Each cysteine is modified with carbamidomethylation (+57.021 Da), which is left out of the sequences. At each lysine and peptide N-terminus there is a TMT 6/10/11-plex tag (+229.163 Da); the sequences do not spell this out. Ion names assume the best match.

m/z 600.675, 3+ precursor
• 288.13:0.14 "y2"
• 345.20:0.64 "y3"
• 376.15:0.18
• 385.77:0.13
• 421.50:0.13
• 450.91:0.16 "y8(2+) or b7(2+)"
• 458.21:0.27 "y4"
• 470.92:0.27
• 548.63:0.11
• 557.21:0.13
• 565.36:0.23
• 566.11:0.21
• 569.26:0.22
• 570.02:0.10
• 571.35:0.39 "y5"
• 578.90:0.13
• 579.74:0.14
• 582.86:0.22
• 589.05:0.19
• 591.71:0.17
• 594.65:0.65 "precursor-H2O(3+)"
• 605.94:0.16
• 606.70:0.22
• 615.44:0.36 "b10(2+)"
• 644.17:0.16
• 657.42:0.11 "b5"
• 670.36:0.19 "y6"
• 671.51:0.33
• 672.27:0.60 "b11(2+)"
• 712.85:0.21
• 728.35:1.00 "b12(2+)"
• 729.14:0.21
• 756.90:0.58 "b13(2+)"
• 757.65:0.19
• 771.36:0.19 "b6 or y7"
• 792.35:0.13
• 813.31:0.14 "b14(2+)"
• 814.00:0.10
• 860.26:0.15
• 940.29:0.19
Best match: AAVGENEETVIIGLR (99%)
PTMs: only the fixed ones | Formula: C75[13C]4H135N20[15N]O26 | Calculated monoisotopic mass: 1798.9992 Da | Matched intensity: 54% | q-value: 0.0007 | Residues whose order the peaks leave open: A1-E5, N6-T9

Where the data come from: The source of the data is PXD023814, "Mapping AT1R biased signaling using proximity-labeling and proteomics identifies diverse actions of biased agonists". Taxonomy: Homo sapiens. Recorded for this sample: material: cells (streptavidin-enriched proximity-labeled proteins); genotype: doxycycline-inducible AT1R-APEX overexpression; extract: biotin-streptavidin enrichment; method: TMT multiplexed labeling, Orbitrap. Digest: trypsin. Note that fragmentation was by CID. Fragment m/z values are accurate only to about 0.5.